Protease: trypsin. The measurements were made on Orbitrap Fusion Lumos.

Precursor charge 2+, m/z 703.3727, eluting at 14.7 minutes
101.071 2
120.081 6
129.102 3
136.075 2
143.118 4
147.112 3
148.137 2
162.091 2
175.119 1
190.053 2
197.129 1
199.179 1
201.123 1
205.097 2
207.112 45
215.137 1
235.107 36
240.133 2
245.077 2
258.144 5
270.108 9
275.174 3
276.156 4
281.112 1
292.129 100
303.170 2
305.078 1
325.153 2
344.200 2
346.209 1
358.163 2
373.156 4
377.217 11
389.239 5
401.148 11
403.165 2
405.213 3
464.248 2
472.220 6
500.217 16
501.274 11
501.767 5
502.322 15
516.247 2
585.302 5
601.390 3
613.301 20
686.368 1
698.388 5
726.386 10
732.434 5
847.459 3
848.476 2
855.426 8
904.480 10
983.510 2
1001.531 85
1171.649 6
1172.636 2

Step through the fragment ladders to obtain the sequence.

For precursor m/z 703.3727 and charge 2+: neutral mass 1404.731 Da.

y fragments, read from the C-terminus, starting with one water and one proton (19.018):
y1 147.112: +128.094 = K
y2 276.156: +129.044 = E
y3 389.239: +113.083 = L/I
y4 502.322: +113.083 = L/I
y5 601.390: +99.068 = V
y6 732.434: +131.044 = M
y7 847.459: +115.025 = D
y8 904.480: +57.021 = G
y9 1001.531: +97.051 = P
y11 1171.649: +170.118 = a gap (could be A + V, or G + L/I, in either order)
Subtracting the last y ion from MH+: 234.09 = a gap (could be A + Y, or F + S, in either order)

Here is the b series, read from the N-terminus and starting from a proton (1.007):
b2 235.107: +234.100 = a gap (could be A + Y, or F + S, or H + P, in either order)
b3 292.129: +57.022 = G
b4 405.213: +113.084 = L/I

These steps get as far as {234.100}GLPGDMVLLEK, leaving the gaps open. L = Leu or Ile.

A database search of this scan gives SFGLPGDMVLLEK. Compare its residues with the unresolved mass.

- SF: calculated 234.100, observed 234.100
Calculated mass 1404.732 Da; observed 1404.731 Da.

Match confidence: 0.99
Labelled peaks: 292.13 -> b3 | 1001.53 -> y9 | 207.11 -> a2 | 235.11 -> b2 | 613.30 -> internal PGDMVL | 500.22 -> internal PGDMV | 502.32 -> y4 | 501.27 -> y9(2+) | 401.15 -> internal PGDM | 377.22 -> a4 | 904.48 -> y8 | 270.11 -> internal PGD | 120.08 -> immonium F | 1171.65 -> y11 | 732.43 -> y6 | 258.14 -> y2-18 | 389.24 -> y3 | 276.16 -> y2 | 601.39 -> y5 | 847.46 -> y7 | 147.11 -> y1 | 405.21 -> b4 | 129.10 -> y1-18 | 344.20 -> internal MVL | 205.10 -> internal FG | 403.17 -> internal GDMV